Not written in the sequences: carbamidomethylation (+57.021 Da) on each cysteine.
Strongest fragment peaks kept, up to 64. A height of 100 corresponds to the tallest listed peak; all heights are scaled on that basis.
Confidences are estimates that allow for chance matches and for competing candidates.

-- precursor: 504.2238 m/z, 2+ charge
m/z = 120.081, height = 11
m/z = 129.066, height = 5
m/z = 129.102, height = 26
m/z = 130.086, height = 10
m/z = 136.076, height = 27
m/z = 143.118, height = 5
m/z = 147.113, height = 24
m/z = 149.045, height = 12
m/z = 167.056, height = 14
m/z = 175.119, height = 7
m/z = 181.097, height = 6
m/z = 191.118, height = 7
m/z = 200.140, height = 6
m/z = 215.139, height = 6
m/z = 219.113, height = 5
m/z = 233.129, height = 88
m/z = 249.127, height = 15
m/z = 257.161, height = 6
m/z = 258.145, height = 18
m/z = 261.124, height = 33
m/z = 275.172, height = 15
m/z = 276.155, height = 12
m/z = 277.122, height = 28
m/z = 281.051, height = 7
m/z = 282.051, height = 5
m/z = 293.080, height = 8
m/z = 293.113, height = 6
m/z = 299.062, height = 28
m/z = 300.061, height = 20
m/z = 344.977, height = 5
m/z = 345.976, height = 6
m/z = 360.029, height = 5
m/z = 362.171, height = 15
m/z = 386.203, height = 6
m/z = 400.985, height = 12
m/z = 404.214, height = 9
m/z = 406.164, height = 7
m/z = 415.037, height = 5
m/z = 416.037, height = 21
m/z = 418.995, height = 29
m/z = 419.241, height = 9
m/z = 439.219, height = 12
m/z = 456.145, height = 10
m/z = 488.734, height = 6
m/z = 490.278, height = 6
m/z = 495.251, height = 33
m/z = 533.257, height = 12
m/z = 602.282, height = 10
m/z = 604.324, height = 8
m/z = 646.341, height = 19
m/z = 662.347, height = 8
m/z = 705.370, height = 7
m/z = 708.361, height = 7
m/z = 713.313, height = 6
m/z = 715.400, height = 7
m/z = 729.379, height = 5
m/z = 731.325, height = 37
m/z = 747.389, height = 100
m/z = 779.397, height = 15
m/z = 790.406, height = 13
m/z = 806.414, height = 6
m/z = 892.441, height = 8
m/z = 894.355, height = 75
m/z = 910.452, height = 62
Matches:
  IM[+31.9898]EYYEK	probable, 90%
Modifications: dioxidation on M2
Formula: C45H66N8O16S
Calculated mass: 1006.4317 Da
Error: +1.3 ppm
Bond coverage: 6 of 6
Neutral mass: 1006.433 Da
Assignments:
129.102 → y1-H2O
130.086 → y1-NH3
136.076 → imm. Y
147.113 → y1
249.127 → a2
258.145 → y2-H2O
276.155 → y2
277.122 → b2
406.164 → b3
439.219 → y3
456.145 → M[+31.9898]EY internal
602.282 → y4
713.313 → y5-H2O
731.325 → y5
894.355 → y6

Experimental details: The sample is from Homo sapiens. Sample details: material: PBMC-derived macrophages; treatment: untreated; time: 48 h; medium: RPMI-1640 with 5% human serum and M-CSF. The peptides result from digestion with trypsin. Setup: Orbitrap Exploris 480, HCD.